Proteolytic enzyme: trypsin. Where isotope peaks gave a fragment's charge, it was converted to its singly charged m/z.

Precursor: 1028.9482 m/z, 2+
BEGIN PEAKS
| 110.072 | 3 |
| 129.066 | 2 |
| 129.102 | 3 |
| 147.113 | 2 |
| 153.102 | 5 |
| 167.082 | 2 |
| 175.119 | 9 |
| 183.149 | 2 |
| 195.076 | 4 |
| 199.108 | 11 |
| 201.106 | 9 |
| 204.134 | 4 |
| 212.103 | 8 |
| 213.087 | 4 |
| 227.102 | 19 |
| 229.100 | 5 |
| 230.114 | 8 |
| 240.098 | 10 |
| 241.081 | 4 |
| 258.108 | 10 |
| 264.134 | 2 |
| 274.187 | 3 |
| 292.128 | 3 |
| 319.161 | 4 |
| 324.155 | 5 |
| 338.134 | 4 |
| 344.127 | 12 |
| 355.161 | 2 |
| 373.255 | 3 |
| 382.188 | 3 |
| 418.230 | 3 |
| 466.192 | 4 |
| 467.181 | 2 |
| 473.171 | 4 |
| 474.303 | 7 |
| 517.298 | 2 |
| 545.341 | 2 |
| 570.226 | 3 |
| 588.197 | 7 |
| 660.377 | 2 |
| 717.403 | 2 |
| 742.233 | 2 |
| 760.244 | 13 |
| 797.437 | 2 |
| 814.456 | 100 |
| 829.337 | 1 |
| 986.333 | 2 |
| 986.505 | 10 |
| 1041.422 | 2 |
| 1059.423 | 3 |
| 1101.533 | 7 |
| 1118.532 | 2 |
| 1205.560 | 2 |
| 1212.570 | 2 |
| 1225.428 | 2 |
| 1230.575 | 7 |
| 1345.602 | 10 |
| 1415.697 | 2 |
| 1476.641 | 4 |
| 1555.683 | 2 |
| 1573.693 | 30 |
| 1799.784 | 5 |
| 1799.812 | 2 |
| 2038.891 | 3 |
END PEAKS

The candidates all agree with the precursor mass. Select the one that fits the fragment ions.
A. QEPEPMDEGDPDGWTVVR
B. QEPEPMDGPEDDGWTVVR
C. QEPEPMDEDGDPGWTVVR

Option C: QEPEPMDEDGDPGWTVVR. Matched fragment ions of the b and y series: 14 for A, 13 for B and 16 for C.

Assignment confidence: firm, 99%
Annotated peaks:
- y1, 175.119
- y2, 274.187
- y3, 373.255
- y4, 474.303
- y5, 660.377
- y6, 717.403
- y7, 814.456
- y9, 986.505
- y10, 1101.533
- y11, 1230.575
- y12, 1345.602
- y13, 1476.641
- y14, 1573.693
- y16, 1799.784
- b2, 258.108
- b3, 355.161
- y7-NH3, 797.437
- y11-H2O, 1212.570
- y14-H2O, 1555.683
- b2-H2O, 240.098
- b2-NH3, 241.081
- b3-NH3, 338.134
- b4-H2O, 466.192
- b4-NH3, 467.181
- b11-H2O, 1225.428
- a2, 230.114
- internal EP-CO, 199.108
- internal PM-CO, 201.106
- internal DP, 213.087
- internal EP, 227.102
- internal PM, 229.100
- internal PEP, 324.155
- internal PMD, 344.127
- internal EPMD, 473.171
- internal PEPMD, 570.226
- internal PMDED, 588.197